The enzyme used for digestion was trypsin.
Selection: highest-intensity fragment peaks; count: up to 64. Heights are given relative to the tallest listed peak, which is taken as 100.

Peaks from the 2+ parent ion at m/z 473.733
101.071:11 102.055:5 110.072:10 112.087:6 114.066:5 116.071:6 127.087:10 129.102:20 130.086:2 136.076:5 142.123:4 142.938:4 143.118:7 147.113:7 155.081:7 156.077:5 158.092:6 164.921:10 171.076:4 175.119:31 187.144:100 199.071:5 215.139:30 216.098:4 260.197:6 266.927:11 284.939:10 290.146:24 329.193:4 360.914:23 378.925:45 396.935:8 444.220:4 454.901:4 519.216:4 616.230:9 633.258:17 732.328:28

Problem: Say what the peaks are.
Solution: 112.09: R-17 immonium | 158.09: y1-17 | 175.12: y1 | 187.14: a2 | 215.14: b2 | 290.15: y2 | 519.22: y4 | 616.23: y5-17 | 633.26: y5 | 732.33: y6

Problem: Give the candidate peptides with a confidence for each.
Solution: TLVNNDDR
Match confidence: confident, 99%

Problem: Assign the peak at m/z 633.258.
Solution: m/z 633.258 is y5: the last 5 residues (NNDDR), charge 1+.

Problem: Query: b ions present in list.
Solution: b2.

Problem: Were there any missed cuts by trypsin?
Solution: None present.

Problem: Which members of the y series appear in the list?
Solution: y1, y2, y4, y5 and y6.